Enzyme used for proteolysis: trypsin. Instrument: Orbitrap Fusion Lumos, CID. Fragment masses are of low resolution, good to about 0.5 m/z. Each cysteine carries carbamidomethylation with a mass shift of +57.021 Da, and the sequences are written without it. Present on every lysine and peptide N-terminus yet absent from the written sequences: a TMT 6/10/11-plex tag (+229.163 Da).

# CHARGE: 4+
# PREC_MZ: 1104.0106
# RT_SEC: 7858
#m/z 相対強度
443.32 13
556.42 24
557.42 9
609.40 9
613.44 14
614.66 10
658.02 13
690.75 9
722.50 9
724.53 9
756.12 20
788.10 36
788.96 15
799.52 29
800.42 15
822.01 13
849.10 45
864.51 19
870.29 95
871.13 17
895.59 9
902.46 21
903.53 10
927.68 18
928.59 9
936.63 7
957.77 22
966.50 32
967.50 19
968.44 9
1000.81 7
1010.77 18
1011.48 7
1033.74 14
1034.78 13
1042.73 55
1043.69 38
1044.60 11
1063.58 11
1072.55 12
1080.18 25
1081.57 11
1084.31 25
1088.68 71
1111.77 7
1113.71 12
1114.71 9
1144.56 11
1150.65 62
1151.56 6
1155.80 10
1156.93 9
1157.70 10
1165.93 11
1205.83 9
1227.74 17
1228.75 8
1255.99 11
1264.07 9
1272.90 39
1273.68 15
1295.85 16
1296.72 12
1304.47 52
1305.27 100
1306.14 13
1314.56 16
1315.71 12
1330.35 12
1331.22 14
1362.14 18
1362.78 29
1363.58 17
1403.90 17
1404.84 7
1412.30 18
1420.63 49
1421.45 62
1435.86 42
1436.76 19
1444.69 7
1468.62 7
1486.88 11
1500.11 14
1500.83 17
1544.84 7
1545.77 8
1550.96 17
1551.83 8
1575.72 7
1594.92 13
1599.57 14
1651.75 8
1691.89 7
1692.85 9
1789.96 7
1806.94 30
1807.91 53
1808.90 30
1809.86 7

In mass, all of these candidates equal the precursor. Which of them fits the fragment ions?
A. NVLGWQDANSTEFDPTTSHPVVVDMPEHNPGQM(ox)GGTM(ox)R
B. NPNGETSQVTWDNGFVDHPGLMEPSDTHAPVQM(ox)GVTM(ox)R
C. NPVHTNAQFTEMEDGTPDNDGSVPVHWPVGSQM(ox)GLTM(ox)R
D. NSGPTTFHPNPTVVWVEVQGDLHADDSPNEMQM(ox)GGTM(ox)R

NVLGWQDANSTEFDPTTSHPVVVDMPEHNPGQM(ox)GGTM(ox)R (A).

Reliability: firm
Marked peaks: 443.32 b(2) | 556.42 b(3) | 557.42 b(3) isotope | 609.40 y(11)^2+ | 613.44 b(4) | 722.50 y(13)^2+ | 788.10 y(14)^2+ | 799.52 b(5) | 800.42 b(5) isotope | 927.68 b(6) | 928.59 b(6) isotope | 966.50 y(9) | 967.50 y(9) isotope | 1042.73 y(19)^2+ | 1113.71 b(8) | 1114.71 b(8) isotope | 1165.93 b(19)^2+ | 1227.74 b(9) | 1228.75 b(9) isotope | 1304.47 y(24)^2+ | 1362.78 b(23)^2+ | 1420.63 b(24)^2+ | 1544.84 b(12) | 1545.77 b(12) isotope | 1691.89 b(13) | 1692.85 b(13) isotope | 1789.96 b(14)-17 | 1806.94 b(14) | 1807.91 y(33)^2+